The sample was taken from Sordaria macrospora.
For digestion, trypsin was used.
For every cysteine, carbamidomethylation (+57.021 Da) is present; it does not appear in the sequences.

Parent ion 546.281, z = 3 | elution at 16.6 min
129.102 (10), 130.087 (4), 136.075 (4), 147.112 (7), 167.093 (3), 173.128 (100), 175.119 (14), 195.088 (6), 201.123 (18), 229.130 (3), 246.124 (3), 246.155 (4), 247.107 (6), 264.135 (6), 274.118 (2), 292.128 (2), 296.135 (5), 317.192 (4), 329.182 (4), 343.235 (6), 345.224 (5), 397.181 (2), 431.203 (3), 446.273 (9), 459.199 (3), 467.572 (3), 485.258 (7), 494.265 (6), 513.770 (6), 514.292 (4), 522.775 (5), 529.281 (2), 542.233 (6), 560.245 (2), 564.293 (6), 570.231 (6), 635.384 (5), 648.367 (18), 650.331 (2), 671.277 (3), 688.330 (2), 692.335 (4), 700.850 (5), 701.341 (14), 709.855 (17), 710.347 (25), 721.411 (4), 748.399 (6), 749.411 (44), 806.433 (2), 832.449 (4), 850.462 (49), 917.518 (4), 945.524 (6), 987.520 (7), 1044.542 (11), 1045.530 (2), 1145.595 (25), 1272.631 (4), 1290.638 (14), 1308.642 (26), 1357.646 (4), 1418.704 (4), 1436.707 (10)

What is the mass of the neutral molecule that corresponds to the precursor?
That works out to 1635.821 Da: (m/z − 1.00728) × 3.

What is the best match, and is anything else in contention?
1. SLQYTGHTTTTTVAR [very high, 99%]

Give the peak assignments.
ion	m/z
immonium Y	136.075
int. GH-CO	167.093
a2	173.128
y1	175.119
int. GH	195.088
b2	201.123
y2-NH3	229.130
y2	246.155
int. QY-CO	264.135
int. QY	292.128
int. TGH	296.135
b3	329.182
y3	345.224
int. TGHT	397.181
y4	446.273
int. YTGH	459.199
y9-H2O^2+	485.258
y9^2+	494.265
y10-H2O^2+	513.770
y10^2+	522.775
y11-H2O^2+	564.293
y6	648.367
y13-H2O^2+	709.855
y13-NH3^2+	710.347
y7	749.411
y8-H2O	832.449
y8	850.462
y9	987.520
y10	1044.542
y11	1145.595
y12-H2O	1290.638
y12	1308.642
y13-H2O	1418.704
y13	1436.707

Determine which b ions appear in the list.
b2 and b3.

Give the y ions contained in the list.
y1, y2, y3, y4, y6, y7, y8, y9, y10, y11, y12 and y13.